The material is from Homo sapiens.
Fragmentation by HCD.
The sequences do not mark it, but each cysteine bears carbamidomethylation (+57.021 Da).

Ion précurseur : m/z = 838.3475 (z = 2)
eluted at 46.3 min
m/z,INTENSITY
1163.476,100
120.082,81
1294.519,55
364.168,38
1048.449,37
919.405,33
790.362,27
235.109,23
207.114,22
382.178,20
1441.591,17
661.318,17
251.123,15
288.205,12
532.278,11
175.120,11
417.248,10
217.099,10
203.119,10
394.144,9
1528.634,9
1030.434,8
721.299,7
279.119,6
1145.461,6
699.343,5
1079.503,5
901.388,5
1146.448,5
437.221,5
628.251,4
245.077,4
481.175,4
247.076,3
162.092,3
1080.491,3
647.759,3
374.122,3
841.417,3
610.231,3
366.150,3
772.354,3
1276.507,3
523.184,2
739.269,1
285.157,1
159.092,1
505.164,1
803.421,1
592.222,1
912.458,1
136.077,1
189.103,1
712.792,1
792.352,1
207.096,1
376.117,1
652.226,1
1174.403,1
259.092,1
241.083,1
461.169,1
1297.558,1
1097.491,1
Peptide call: FSFMDEEEEDEIR, 99%
Modifications: none
Chemical formula: C71H102N16O29S
Calculated monoisotopic mass: 1674.6719 Da
Share of listed intensity explained: 91%
Taxon: Homo sapiens
Precursor neutral mass: 1674.680 Da
Annotated peaks: 120.082 imm. F, 175.120 y1+, 207.114 a2+, 217.099 b2-H2O+, 235.109 b2+, 241.083 EE-H2O internal, 245.077 DE internal, 247.076 MD internal, 251.123 FM-CO internal, 259.092 EE internal, 279.119 FM internal, 288.205 y2+, 364.168 b3-H2O+, 366.150 SFM internal, 374.122 DEE internal, 376.117 MDE internal, 382.178 b3+, 394.144 FMD internal, 417.248 y3+, 481.175 SFMD internal, 505.164 MDEE internal, 532.278 y4+, 610.231 b5-H2O+, 628.251 b5+, 647.759 y10++, 661.318 y5+, 721.299 y11++, 772.354 y6-H2O+, 790.362 y6+, 901.388 y7-H2O+, 919.405 y7+, 1030.434 y8-H2O+, 1048.449 y8+, 1145.461 y9-H2O+, 1146.448 y9-NH3+, 1163.476 y9+, 1276.507 y10-H2O+, 1294.519 y10+, 1441.591 y11+